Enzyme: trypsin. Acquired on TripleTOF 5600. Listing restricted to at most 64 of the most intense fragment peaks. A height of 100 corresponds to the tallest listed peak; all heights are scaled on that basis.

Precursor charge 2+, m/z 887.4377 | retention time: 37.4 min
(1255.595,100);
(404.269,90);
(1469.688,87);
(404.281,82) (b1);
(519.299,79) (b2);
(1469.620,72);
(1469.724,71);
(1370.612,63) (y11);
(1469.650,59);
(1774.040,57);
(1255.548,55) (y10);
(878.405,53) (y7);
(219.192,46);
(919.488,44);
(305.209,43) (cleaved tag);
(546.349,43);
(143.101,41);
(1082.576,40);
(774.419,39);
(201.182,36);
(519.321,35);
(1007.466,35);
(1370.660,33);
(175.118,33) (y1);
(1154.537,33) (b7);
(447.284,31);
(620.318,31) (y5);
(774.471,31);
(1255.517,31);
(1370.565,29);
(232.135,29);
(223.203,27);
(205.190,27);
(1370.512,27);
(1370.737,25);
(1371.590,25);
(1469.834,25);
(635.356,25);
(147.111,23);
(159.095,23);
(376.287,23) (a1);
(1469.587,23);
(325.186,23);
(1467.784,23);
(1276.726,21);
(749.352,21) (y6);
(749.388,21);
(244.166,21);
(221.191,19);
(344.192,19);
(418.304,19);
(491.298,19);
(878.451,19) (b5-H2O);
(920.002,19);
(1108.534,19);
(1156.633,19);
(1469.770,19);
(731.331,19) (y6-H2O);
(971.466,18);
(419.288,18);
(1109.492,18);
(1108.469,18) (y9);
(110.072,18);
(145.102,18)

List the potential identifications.
(itraq8)-VDFTEEEISNMR (0.99)

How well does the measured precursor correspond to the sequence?
That is an error of +2.9 ppm, since the calculated m/z is 887.4352.

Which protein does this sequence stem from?
IQ motif containing GTPase activating protein 2 (IQGAP2, A0ABI7Z515), residues 220 to 231.